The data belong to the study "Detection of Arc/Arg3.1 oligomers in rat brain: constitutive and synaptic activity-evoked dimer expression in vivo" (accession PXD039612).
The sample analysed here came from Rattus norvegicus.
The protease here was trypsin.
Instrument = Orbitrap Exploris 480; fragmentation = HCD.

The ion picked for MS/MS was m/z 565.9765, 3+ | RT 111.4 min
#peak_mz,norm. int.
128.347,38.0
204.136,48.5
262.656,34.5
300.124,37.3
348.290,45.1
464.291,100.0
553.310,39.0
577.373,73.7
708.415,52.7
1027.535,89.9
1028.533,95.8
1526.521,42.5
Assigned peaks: 204.136 y2 +GK, 464.291 y4 +FL, 577.373 y5 +L, 708.415 y6 +M, 1027.535 y9 +GDF, 553.310 b6-NH3, 1028.533 y9 isotope
Best candidate: VAAINTVGDFMLFLGK - highly likely
PTMs: none
Calculated mass: 1694.9066 Da
Precursor error: +0.7 ppm
Share of listed intensity explained: 72%
Bonds covered: 5 of 15
Organism: Rattus norvegicus
Observed mass: 1694.908 Da
Residues whose order the peaks leave open: V1-V7, G8-F10, F13-L14, G15-K16